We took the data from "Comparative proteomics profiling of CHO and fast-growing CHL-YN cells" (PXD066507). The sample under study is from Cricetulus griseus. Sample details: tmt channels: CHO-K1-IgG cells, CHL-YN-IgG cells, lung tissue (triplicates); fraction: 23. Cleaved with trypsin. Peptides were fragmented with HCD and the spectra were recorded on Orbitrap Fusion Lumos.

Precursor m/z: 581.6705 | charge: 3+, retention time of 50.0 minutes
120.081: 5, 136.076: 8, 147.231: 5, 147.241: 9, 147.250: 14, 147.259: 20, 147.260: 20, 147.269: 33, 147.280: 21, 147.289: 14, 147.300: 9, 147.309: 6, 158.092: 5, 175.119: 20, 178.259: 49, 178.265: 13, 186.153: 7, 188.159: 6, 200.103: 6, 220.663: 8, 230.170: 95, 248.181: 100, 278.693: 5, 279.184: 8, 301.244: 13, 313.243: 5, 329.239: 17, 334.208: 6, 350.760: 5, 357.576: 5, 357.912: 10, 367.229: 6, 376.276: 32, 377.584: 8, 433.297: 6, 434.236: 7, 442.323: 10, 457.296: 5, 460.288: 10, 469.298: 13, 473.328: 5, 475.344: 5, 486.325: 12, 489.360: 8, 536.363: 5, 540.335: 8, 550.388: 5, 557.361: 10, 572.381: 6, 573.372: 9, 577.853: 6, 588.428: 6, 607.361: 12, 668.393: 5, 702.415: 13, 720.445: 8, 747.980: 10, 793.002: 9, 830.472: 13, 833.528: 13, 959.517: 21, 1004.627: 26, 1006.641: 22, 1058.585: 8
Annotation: 175.119 [y1 +R], 460.288 [y4 +TAL], 573.372 [y5 +L], 702.415 [y6 +E], 830.472 [y7 +Q], 959.517 [y8 +E], 1058.585 [y9 +V], 486.325 [b2 +QK[+229.1629]], 557.361 [b3 +A], 279.184 [b3^2+], 158.092 [y1-NH3], 469.298 [b2-NH3], 540.335 [b3-NH3], 668.393 [b4-NH3], 334.208 [b4-H2O^2+], 230.170 [whole tag]
Top candidate: QK[+229.1629]AQVEQELTALR
Confidence in the match: 0.99
Modifications: a TMT 6/10/11-plex tag on K2 | Formula: C72[13C]4H132N21[15N]O24 | Error: +0.4 ppm | Intensity explained: 29% | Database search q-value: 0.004 | Protein: Plectin (LOC113834516, A0A8C2MMF7)